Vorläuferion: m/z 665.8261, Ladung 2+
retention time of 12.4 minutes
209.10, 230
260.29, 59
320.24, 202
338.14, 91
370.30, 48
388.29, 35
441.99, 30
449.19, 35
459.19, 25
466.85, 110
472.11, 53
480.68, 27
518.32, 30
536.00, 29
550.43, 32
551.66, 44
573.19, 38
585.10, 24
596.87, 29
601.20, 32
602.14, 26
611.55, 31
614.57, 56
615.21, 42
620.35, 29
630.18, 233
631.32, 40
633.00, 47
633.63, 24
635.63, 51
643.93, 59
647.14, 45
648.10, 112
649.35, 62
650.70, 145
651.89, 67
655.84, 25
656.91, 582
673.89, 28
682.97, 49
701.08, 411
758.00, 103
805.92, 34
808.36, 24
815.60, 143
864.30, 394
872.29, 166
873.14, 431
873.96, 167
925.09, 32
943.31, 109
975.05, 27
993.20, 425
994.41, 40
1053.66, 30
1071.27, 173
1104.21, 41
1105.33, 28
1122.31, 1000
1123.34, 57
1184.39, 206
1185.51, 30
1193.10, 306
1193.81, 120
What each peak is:
* 388.29 = y3 +QLK
* 459.19 = y4 +A
* 573.19 = y5 +N
* 864.30 = y8 +YAG
* 993.20 = y9 +E
* 1122.31 = y10 +E
* 1193.10 = y11 +A
* 209.10 = b2 +HA
* 338.14 = b3 +E
* 466.85 = b4 +E
* 758.00 = b7 +YAG
* 872.29 = b8 +N
* 943.31 = b9 +A
* 1071.27 = b10 +Q
* 1184.39 = b11 +L
* 449.19 = b4-H2O
* 925.09 = b9-H2O
* 630.18 = y6 or b5
* 701.08 = y7 or b6
* 656.91 = precursor-H2O++
* 1123.34 = y10 M+1
* 1185.51 = b11 M+1
Putative peptide: HAEEYAGNAQLK, 0.99
Theoretical neutral mass: 1329.6313 Da
Precursor mass error: +4.7 ppm
Backbone bonds with an ion: 9 of 11
Source protein: Glucokinase (C8U37_10717, A0A2T5ILJ1)
Protein's organism: Trichococcus patagoniensis

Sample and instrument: The sample comes from Trichococcus patagoniensis. Conditions of this sample: strain: DSM 18806T; material: cells; treatment: growth at 0 °C; extract: French press lysate, in-gel tryptic digest; fraction: gel slice c. Digest: trypsin. Acquisition: CID on LTQ Orbitrap. Fragment m/z values are accurate only to about 0.5.